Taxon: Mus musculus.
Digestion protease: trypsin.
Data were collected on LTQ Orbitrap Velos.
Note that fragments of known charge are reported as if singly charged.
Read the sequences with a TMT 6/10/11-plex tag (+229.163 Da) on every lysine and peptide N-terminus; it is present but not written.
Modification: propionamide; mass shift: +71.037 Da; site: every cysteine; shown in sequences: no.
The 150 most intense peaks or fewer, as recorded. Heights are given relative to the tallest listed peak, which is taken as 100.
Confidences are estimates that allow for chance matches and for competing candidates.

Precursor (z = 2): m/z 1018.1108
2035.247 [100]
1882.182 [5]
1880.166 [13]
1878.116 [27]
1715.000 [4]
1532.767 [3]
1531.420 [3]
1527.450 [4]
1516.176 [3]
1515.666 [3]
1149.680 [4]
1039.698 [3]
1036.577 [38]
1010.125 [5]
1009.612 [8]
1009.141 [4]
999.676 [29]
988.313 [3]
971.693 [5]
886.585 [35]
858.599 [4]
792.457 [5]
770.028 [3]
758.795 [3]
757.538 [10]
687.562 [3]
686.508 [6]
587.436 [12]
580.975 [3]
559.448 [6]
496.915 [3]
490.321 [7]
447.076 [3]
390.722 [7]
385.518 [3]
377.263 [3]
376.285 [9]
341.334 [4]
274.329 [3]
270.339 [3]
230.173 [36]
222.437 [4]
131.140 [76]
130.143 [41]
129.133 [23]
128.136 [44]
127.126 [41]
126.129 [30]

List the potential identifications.
#1 KVAEIPFNSTNK (prob. 99%)

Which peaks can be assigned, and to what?
| m/z | ion |
|---|---|
| 126.129 | tag reporter |
| 127.126 | tag reporter |
| 128.136 | tag reporter |
| 129.133 | tag reporter |
| 130.143 | tag reporter |
| 131.140 | tag reporter |
| 230.173 | tag ion |
| 376.285 | y1 |
| 490.321 | y2 |
| 559.448 | a1 |
| 587.436 | b1 |
| 686.508 | b2 |
| 757.538 | b3 |
| 792.457 | y5 |
| 858.599 | a4 |
| 886.585 | b4 |
| 999.676 | b5 |
| 1009.612 | prec-17^2+ |
| 1036.577 | y7 |
| 1149.680 | y8 |
| 2035.247 | prec |

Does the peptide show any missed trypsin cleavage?
Cleavage did not occur after K1; the total is 1.